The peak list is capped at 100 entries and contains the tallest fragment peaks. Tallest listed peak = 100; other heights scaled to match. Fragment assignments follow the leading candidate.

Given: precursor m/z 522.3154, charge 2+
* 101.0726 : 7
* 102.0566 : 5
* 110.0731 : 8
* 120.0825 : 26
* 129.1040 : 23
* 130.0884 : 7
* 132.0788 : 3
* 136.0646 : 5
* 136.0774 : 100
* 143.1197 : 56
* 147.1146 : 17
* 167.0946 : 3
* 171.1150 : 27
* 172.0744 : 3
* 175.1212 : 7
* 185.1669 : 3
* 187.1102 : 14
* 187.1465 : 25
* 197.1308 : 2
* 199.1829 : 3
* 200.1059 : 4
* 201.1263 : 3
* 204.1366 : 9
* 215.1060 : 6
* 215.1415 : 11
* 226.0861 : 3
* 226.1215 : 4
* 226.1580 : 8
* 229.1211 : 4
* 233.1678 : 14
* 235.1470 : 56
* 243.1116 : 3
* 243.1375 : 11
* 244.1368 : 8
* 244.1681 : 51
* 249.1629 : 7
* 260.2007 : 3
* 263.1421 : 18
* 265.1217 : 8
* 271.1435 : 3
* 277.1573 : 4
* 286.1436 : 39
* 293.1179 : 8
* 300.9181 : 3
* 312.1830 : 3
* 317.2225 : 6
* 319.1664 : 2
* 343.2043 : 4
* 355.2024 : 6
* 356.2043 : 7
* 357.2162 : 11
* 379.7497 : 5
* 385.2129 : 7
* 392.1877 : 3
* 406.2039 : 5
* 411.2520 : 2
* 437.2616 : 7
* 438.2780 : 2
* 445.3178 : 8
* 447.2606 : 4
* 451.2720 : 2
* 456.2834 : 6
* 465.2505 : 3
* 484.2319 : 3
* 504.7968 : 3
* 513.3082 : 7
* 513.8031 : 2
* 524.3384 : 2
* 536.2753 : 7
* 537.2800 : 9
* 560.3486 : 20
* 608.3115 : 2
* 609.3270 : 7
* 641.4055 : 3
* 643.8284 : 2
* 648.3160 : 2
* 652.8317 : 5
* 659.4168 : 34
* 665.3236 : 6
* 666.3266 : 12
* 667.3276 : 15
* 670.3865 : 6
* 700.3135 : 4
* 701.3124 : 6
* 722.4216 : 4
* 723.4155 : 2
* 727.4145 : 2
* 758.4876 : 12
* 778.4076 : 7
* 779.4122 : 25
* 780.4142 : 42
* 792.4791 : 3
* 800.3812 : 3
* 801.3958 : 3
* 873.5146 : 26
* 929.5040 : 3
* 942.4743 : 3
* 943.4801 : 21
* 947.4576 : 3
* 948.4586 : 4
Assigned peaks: 129.1040 y1-H2O, 130.0884 y1-NH3, 143.1197 a2, 147.1146 y1, 171.1150 b2, 187.1102 y2-NH3, 204.1366 y2, 286.1436 b3, 317.2225 y3, 343.2043 internal VDK, 355.2024 b7-H2O^2, 357.2162 a4, 379.7497 y7^2, 385.2129 b4, 437.2616 y8^2, 445.3178 y4, 513.3082 precursor-H2O^2, 513.8031 precursor-NH3^2, 560.3486 y5, 641.4055 y6-H2O, 659.4168 y6, 727.4145 b7, 758.4876 y7, 873.5146 y8
What it could be: {"GLDVVDKIGK": 0.99}
Modified residues: none
Formula: C46H82N12O15
Calculated mass: 1042.6023 Da
Mass error: +13.4 ppm
Share of listed intensity explained: 34%
Bonds covered: 8 of 9
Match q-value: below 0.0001
Order not shown by the fragments: G1-L2

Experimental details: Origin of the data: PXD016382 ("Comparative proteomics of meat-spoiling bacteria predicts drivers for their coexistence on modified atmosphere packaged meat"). Conditions of this sample: material: bacterial cells; medium: meat simulation medium; time: exponential growth phase. Cleaved with trypsin. These are HCD spectra acquired on Q Exactive HF-X.